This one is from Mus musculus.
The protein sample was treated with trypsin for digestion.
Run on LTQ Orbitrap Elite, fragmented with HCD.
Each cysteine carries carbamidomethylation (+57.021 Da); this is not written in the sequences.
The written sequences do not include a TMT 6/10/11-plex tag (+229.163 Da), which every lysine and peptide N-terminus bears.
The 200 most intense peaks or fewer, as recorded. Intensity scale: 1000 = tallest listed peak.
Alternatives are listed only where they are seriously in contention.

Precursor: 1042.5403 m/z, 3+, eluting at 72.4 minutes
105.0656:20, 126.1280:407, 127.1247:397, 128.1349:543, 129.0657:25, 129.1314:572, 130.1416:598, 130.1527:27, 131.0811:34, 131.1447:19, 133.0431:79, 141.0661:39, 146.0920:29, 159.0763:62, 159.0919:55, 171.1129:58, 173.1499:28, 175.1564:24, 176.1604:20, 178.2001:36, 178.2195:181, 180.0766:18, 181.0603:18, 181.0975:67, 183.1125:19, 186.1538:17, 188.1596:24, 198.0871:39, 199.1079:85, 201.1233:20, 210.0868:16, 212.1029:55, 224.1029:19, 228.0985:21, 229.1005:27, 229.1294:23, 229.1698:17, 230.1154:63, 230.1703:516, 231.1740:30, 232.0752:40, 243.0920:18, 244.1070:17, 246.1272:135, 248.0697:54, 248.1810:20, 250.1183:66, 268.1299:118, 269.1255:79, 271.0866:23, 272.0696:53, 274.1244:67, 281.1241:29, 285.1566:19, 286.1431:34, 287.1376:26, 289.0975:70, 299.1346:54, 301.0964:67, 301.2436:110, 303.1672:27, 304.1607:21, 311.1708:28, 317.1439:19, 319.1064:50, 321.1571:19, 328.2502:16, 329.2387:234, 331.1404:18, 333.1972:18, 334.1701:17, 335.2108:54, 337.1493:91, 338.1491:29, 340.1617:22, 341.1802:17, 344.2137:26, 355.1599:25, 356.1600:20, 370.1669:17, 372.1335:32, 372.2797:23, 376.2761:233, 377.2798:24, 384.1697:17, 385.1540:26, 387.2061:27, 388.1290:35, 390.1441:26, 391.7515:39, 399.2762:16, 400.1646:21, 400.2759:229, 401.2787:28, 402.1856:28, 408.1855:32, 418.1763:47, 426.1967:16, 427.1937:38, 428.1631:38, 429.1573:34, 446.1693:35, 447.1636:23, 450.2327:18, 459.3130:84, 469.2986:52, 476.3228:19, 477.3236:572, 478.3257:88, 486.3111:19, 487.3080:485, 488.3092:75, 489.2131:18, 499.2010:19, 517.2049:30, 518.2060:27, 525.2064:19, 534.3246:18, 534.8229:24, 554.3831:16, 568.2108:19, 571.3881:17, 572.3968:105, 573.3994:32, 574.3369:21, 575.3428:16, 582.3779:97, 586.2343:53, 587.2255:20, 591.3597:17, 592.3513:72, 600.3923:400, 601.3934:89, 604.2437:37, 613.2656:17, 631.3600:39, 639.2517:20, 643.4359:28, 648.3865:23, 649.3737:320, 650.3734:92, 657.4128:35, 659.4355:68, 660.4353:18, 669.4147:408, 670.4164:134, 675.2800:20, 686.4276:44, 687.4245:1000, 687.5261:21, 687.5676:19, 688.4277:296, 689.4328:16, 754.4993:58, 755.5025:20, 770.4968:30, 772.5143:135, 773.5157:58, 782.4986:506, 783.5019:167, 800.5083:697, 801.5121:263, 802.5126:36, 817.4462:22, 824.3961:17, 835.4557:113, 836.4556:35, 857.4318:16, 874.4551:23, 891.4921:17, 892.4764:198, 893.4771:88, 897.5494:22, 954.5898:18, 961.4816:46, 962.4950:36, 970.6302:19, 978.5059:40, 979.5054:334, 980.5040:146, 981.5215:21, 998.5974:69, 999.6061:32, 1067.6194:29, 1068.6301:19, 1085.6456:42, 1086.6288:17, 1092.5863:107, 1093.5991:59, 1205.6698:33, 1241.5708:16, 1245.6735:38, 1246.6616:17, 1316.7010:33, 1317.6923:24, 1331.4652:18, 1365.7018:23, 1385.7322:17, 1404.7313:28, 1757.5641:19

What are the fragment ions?
reporter 126.1280; reporter 127.1247; reporter 128.1349; internal-AG 129.0657; reporter 129.1314; reporter 130.1416; internal-AS-CO 131.0811; reporter 131.1447; imm. C(cam) 133.0431; internal-AS-H2O 141.0661; internal-AS 159.0763; imm. W 159.0919; internal-PT-CO 171.1129; internal-PT-H2O 181.0975; internal-SI-H2O 183.1125; internal-PT 199.1079; internal-SI 201.1233; internal-TQ-H2O 212.1029; internal-TQ 230.1154; tag ion 230.1703; tag ion 13C 231.1740; internal-CA 232.0752; internal-GW 244.1070; internal-CL-CO 246.1272; internal-SC 248.0697; internal-GTQ-H2O 269.1255; internal-CL 274.1244; internal-GTQ 287.1376; internal-QC 289.0975; internal-SCA-H2O 301.0964; a1 301.2436; internal-SAGT 317.1439; internal-SCA 319.1064; b1 329.2387; internal-SGW 331.1404; internal-TQC-H2O 372.1335; a2 372.2797; y1 376.2761; y1 13C 377.2798; internal-CLI 387.2061; internal-TQC 390.1441; b2 400.2759; b2 13C 401.2787; internal-PTSC 446.1693; internal-GTQC 447.1636; a3 459.3130; b3-H2O 469.2986; y2 477.3236; y2 13C 478.3257; b3 487.3080; b3 13C 488.3092; internal-PTSCA 517.2049; a4 572.3968; a4 13C 573.3994; y3-H2O 574.3369; y3-H2O 13C 575.3428; b4-H2O 582.3779; y3 592.3513; b4 600.3923; b4 13C 601.3934; internal-PTSCAS 604.2437; y4-H2O 631.3600; y4 649.3737; y4 13C 650.3734; b5-H2O 669.4147; b5-H2O 13C 670.4164; b5 687.4245; b5 13C 688.4277; b5 13C2 689.4328; a6 772.5143; a6 13C 773.5157; b6-H2O 782.4986; b6-H2O 13C 783.5019; b6 800.5083; b6 13C 801.5121; b6 13C2 802.5126; y5-H2O 817.4462; y5 835.4557; y5 13C 836.4556; y6-H2O 874.4551; y6 892.4764; y6 13C 893.4771; y7 979.5054; y7 13C 980.5040; b9 1085.6456; y8 1092.5863; y8 13C 1093.5991; y9 1205.6698; b10 1245.6735; b11 1316.7010; y10 1365.7018; b12-H2O 1385.7322

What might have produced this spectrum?
VASISLPTSCASAGTQCLISGWGN(deam)TK
Posterior probability: 0.99
Lower-ranked matches: n/a